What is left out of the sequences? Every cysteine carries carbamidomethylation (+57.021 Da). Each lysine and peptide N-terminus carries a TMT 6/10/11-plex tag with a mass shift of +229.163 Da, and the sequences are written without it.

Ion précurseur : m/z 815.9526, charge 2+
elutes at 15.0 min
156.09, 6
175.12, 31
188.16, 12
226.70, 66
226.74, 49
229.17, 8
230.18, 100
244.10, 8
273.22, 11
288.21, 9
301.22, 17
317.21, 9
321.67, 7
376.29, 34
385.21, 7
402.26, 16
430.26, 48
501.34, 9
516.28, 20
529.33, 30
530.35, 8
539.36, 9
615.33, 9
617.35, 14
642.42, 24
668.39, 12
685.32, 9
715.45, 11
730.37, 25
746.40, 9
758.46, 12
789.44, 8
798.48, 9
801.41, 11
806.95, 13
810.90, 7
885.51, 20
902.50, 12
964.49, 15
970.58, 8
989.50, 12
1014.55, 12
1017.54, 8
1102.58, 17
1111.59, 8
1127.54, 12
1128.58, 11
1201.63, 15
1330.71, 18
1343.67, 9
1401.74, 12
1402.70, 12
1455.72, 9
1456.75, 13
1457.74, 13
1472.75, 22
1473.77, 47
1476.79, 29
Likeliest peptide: AEVLNEENTNLR (0.99)
Formula: C65[13C]4H116N19[15N]O25
Calculated mass: 1629.8525 Da
Error: +23.4 ppm
Explained intensity: 47%
Bonds covered: 9 of 11
Measured neutral mass: 1629.891 Da
Interpreted peaks: 175.12: y1; 230.18: tag ion; 273.22: a1; 288.21: y2; 301.22: b1; 402.26: a2; 430.26: b2; 501.34: a3; 529.33: b3; 617.35: y5; 642.42: b4; 746.40: y6; 806.95: parent-H2O 2+; 885.51: b6; 989.50: y8; 1014.55: b7; 1102.58: y9; 1111.59: b8-NH3; 1128.58: b8; 1201.63: y10; 1330.71: y11; 1343.67: b10; 1456.75: b11; 1457.74: b11 iso1

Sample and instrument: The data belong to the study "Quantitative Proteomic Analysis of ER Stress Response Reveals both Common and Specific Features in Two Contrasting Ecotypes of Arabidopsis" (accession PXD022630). Sample from Arabidopsis thaliana. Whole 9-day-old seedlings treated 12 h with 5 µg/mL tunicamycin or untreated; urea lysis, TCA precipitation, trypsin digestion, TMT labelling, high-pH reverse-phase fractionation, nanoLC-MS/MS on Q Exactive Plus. The sample: material: whole seedlings. Peptides were produced with trypsin as the protease. Precursors were fragmented using HCD.